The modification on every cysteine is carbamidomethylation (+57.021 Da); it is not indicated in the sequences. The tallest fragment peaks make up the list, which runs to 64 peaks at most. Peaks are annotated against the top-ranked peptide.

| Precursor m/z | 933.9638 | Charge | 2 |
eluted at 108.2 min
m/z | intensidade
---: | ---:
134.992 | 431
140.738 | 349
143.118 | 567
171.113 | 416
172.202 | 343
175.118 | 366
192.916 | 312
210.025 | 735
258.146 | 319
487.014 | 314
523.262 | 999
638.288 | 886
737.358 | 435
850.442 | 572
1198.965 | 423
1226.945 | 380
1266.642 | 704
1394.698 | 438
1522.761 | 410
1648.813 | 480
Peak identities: a2 at 143.118 | b2 at 171.113 | y1 at 175.118 | b3 at 258.146 | y4 at 523.262 | y5 at 638.288 | y6 at 737.358 | y7 at 850.442 | y11 at 1266.642 | y12 at 1394.698 | y14 at 1522.761
Best hit: AVSSGAQSDTLLVDSFNR
Assignment confidence: very strong, 99%
Could also be: none found
Chemical formula: C78H127N23O30 | Theoretical neutral mass: 1865.9119 Da | Precursor error: +0.6 ppm | Explained intensity: 62% | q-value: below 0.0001 | Protein's organism: Leishmania tarentolae | Measured neutral mass: 1865.913 Da

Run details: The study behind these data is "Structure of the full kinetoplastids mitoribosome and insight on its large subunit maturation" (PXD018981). Organisms in this study: Leishmania tarentolae and Trypanosoma cruzi cruzi. Proteolysis was carried out with trypsin. Instrument: Q Exactive; fragmentation: HCD.